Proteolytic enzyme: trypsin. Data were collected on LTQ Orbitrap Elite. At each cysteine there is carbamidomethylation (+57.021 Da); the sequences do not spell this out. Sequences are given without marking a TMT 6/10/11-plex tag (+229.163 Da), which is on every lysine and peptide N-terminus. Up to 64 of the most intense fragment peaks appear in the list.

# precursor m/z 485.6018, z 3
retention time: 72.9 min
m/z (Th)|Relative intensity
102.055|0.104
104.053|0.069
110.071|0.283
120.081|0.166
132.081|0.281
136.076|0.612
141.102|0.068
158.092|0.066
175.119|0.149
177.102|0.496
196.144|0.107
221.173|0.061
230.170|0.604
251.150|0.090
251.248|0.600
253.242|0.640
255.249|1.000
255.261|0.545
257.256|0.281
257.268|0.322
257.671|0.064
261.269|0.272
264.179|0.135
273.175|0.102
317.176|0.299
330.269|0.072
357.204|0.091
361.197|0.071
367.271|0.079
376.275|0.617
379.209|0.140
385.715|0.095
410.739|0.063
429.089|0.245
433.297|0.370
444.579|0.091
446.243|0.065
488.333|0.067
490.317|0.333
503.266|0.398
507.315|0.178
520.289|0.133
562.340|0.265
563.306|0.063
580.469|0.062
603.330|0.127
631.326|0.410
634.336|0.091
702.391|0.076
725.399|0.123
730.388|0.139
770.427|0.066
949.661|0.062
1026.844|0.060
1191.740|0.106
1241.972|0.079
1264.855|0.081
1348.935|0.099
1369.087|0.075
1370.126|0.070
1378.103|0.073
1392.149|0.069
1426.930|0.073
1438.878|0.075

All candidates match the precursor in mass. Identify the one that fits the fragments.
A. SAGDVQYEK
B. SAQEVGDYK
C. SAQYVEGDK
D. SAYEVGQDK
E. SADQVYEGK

Answer: E (SADQVYEGK). The number of matched b and y ions is 1 for A, 1 for B, 1 for C, 1 for D and 7 for E.

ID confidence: confident, 99%
Peak assignments: y1 (376.275), y2 (433.297), y3 (562.340), y4 (725.399), b3 (503.266), b4 (631.326), b5 (730.388), a4 (603.330), E immonium (102.055), Y immonium (136.076), tag ion (230.170)